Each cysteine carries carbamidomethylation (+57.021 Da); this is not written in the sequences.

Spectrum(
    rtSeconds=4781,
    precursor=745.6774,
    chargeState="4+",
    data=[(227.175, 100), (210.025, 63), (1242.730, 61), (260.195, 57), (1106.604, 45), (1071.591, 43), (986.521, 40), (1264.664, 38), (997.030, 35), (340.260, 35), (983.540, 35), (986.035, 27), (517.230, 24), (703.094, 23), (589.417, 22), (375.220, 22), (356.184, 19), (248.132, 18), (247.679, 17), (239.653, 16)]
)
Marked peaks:
260.195  y2 +IK
375.220  y3 +D
1242.730  y11
986.035  y17++
1106.604  y20++ +AGI
227.175  b2 +LI
340.260  b3 +L
First choice: LILLTDVAGILENKEDPSSLIKEIDIK
Probability correct: 90%
Alternatives: n/a
PTMs: none
Precursor error: +0.5 ppm
Share of listed intensity explained: 47%
Bond coverage: 7 of 26

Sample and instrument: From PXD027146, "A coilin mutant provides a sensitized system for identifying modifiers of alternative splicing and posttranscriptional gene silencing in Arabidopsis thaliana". Origin (species): Arabidopsis thaliana. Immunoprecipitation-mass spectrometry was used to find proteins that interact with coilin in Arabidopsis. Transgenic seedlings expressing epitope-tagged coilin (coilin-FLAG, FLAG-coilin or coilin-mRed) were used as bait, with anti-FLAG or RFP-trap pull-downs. Experimental condition: strain: Col-0; material: seedlings; time: 2 weeks old. Enzyme: trypsin. Spectra were recorded on Q Exactive using HCD fragmentation.